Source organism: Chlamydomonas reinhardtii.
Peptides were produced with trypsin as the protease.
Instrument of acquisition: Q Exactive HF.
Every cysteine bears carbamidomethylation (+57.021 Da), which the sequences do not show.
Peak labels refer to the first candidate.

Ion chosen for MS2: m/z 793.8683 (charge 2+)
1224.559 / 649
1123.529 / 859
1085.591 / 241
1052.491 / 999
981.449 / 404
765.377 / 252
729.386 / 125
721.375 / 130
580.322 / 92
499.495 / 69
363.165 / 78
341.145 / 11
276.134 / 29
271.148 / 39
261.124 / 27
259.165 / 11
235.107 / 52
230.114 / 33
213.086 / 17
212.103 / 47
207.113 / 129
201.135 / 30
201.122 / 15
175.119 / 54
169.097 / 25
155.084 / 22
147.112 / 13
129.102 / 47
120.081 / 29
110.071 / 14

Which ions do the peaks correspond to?
147.112 is y(1) | 765.377 is y(6) | 981.449 is y(8) | 1052.491 is y(9) | 1123.529 is y(10) | 235.107 is b(2) | 363.165 is b(3) | 129.102 is y(1)-H2O | 207.113 is a(2) | 212.103 is QT-H2O internal | 230.114 is QT internal | 276.134 is FQ internal | 120.081 is F immonium

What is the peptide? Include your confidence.
SFQTAASEFNDELK
Assignment confidence: near certain